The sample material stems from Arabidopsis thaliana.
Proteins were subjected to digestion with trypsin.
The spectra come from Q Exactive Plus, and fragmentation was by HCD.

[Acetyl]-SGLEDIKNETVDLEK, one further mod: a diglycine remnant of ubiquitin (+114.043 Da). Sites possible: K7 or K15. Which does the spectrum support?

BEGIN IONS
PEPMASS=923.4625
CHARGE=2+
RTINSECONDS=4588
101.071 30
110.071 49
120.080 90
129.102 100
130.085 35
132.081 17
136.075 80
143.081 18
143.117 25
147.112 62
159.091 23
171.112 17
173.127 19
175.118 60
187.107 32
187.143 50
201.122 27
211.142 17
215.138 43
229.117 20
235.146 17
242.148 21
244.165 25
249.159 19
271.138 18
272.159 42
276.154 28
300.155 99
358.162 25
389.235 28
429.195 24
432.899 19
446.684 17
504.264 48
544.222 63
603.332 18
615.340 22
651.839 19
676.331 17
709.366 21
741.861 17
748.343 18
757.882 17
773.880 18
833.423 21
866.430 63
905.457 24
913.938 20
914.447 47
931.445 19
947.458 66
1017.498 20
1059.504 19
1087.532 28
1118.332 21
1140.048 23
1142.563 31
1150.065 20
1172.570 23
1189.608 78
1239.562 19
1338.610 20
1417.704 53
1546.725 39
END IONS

y1 at 147.112, y2 at 276.154 and y4 at 504.264 can be matched with the modification on K7, but not with it on K15. The site is K7: [Acetyl]-SGLEDIK[GG]NETVDLEK.

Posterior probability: 90%
Ions assigned: y1 +K at 147.11 | y2 +E at 276.15 | y3 +L at 389.24 | y4 +D at 504.26 | y5 +V at 603.33 | y7 +ET at 833.42 | y8 +N at 947.46 | y9 +K[GG] at 1189.61 | y10 2+ +I at 651.84 | y11 +D at 1417.70 | y11 2+ at 709.37 | y12 2+ +E at 773.88 | b3 +[Acetyl]-SGL at 300.16 | b4 +E at 429.20 | b5 +D at 544.22 | y1-H2O at 129.10 | y1-NH3 at 130.09 | y9-NH3 at 1172.57 | a3 at 272.16 | prec-H2O 2+ at 914.45 | internal LED at 358.16